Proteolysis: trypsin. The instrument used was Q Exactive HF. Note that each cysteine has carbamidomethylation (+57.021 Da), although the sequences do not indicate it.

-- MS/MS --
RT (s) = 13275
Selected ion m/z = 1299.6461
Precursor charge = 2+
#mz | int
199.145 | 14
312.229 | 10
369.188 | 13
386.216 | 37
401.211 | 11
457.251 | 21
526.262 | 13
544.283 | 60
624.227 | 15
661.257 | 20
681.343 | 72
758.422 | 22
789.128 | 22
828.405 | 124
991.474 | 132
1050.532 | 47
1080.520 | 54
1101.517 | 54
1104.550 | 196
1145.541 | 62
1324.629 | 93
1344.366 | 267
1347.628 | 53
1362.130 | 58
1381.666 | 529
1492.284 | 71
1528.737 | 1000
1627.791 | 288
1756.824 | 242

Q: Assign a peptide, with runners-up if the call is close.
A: VVLTGEGADEVFGGYLYFHSAPNR
Posterior probability: 90%

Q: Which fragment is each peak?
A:
- y13, 1528.737
- y12, 1381.666
- y14, 1627.791
- y15, 1756.824
- y9, 1104.550
- y8, 991.474
- y7, 828.405
- y11, 1324.629
- y6, 681.343
- y5, 544.283
- y3, 386.216
- y4, 457.251
- b2, 199.145
- y3-NH3, 369.188
- b3, 312.229

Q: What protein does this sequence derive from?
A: asparagine synthase (glutamine-hydrolyzing) (TGVEG_253430, B9PWN3, Toxoplasma gondii), residues 375 to 398 (other genes whose proteins hold it: 1).

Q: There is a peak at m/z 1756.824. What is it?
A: The ion y15 accounts for m/z 1756.824: the last 15 residues (EVFGGYLYFHSAPNR), charge 1+.

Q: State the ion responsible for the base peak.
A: It is y13 at m/z 1528.737: the last 13 residues (FGGYLYFHSAPNR), charge 1+.